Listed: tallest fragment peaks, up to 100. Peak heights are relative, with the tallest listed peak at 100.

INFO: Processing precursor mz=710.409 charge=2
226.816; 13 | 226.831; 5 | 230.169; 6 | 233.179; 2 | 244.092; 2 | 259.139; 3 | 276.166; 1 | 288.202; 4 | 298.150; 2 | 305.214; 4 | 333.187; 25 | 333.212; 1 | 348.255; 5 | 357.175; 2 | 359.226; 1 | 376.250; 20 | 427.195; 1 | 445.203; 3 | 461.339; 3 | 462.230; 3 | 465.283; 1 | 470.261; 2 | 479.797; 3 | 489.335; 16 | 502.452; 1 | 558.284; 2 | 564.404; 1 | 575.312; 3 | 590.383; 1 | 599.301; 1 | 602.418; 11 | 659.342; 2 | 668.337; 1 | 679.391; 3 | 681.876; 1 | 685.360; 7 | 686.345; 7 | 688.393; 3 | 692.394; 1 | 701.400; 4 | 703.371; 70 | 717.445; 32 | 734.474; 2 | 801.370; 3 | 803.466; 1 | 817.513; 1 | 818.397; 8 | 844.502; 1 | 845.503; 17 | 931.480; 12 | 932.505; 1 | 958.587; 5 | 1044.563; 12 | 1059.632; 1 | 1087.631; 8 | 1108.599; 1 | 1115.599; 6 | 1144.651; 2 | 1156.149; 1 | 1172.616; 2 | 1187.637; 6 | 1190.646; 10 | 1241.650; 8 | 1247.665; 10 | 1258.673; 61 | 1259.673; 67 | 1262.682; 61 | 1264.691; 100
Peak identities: y2 +TR at 276.166, y3 +G at 333.187, y4 +E at 462.230, y5 +L at 575.312, y6 +Q at 703.371, y7 +D at 818.397, y8 +L at 931.480, y9 +I at 1044.563, b1 +[TMTpro]-A at 376.250, b2 +I at 489.335, b3 +L at 602.418, b4 +D at 717.445, b5 +Q at 845.503, b6 +L at 958.587, b7 +E at 1087.631, b8 +G at 1144.651, y2-NH3 at 259.139, y4-NH3 at 445.203, y5-NH3 at 558.284, y6-H2O at 685.360, y6-NH3 at 686.345, y7-NH3 at 801.370, a1 at 348.255, a2 at 461.339, a5 at 817.513, a7 at 1059.632, p-H2O^2 at 701.400, int DQ at 244.092, int LDQ at 357.175, int ILDQ at 470.261, cleaved tag at 305.214
Rank 1: [TMTpro]-AILDQLEGTR 99%
PTMs: a TMTpro tag on the N-terminus | Molecular formula: C55[13C]7H107N15[15N]2O20 | Monoisotopic mass: 1418.8054 Da | Cleavages seen: 8 of 9 | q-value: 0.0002 | Source protein: Methyl-accepting chemotaxis protein (trg, Q6MJZ4) | Taxon: Bdellovibrio bacteriovorus | Neutral mass: 1418.803 Da

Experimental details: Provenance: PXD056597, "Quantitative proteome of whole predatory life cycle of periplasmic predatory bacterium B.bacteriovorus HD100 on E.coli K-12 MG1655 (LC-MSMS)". Organism(s): Bdellovibrio bacteriovorus HD100. Sample details: strain: HD100 and K-12 MG1655; material: cell pellet; genotype: wild type; medium: Ca/HEPES buffer. Proteolysis was carried out with trypsin. MS/MS acquired on Orbitrap Fusion Lumos.